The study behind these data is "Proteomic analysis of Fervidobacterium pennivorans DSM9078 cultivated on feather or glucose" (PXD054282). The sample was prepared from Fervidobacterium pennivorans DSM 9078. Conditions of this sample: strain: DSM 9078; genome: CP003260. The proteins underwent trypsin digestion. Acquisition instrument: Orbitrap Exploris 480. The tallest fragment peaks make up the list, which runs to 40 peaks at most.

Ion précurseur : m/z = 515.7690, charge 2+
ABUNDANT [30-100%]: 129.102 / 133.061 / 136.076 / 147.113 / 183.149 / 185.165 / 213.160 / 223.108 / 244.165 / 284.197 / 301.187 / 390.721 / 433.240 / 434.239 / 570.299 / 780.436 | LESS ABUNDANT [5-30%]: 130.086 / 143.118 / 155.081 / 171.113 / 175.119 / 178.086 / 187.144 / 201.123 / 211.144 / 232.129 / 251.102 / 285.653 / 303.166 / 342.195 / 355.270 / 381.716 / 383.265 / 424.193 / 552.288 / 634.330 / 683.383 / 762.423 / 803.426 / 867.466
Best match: YSPLHGTGAK
Chance of being right: 0.99
Molecular formula: C46H71N13O14; Calculated monoisotopic mass: 1029.5243 Da; Error: -0.9 ppm; Matched intensity: 61%; Backbone bonds with an ion: 6 of 9; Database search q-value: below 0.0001; From protein: Phosphomannomutase (Ferpe_0261, H9UA64); Taxon: Fervidobacterium pennivorans; Specificity: one end was not made by the enzyme; Residues whose order the peaks leave open: G6-A9
Fragment matches: 129.102 y1-H2O; 130.086 y1-NH3; 136.076 imm. Y; 147.113 y1; 183.149 internal PL-CO; 201.123 y2-NH3; 211.144 internal PL; 223.108 a2; 251.102 b2; 285.653 y6 2+; 342.195 y7 2+; 381.716 y8-H2O 2+; 390.721 y8 2+; 433.240 y5; 434.239 y9 2+; 552.288 y6-H2O; 570.299 y6; 683.383 y7; 762.423 y8-H2O; 780.436 y8; 867.466 y9